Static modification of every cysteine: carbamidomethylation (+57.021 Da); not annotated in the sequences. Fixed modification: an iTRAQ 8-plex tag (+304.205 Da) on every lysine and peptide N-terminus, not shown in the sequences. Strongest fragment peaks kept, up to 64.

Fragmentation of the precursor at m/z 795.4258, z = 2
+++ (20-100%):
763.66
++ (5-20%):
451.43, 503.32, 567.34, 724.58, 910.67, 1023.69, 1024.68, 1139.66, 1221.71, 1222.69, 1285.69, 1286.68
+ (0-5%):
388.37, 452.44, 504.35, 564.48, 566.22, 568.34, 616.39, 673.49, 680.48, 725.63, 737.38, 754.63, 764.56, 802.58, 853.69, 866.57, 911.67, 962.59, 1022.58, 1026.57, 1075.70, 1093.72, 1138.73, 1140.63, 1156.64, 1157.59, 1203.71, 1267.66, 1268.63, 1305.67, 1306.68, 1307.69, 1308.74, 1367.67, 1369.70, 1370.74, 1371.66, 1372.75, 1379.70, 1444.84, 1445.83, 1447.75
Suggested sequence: M(+15.99)DLGECLK
Estimated confidence: 99%
Other contenders: none close
Molecular formula: C53[13C]14H116N16[15N]2O21S2
Calculated monoisotopic mass: 1588.8414 Da
Precursor error: -2.8 ppm
Bonds covered: 6 of 7
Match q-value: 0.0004
Peak identities: 1023.69 = y6 | 503.32 = y6-H2O++ | 567.34 = b2 | 1024.68 = y6 isotope | 910.67 = y5 | 451.43 = y1 | 1139.66 = b7 | 724.58 = y3 | 1138.73 = y7 | 680.48 = b3 | 866.57 = b5 | 911.67 = y5 isotope | 1140.63 = b7 isotope | 564.48 = y2 | 568.34 = b2 isotope | 725.63 = y3 isotope | 1026.57 = b6

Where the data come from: Derived from Rattus rattus. Rat INS-1E insulinoma cells were treated with palmitate or thapsigargin over a time course (0, 4, 16, 24 h) in biological duplicate, each set labelled with iTRAQ 8-plex. The study maps the beta-cell proteome response to lipotoxicity and ER stress. Sample details: material: INS-1E insulinoma cells; strain: INS-1E. The proteins had been digested by trypsin. Acquisition: CID on LTQ Orbitrap Velos. Low-resolution MS/MS; allow 0.5 m/z on fragment masses.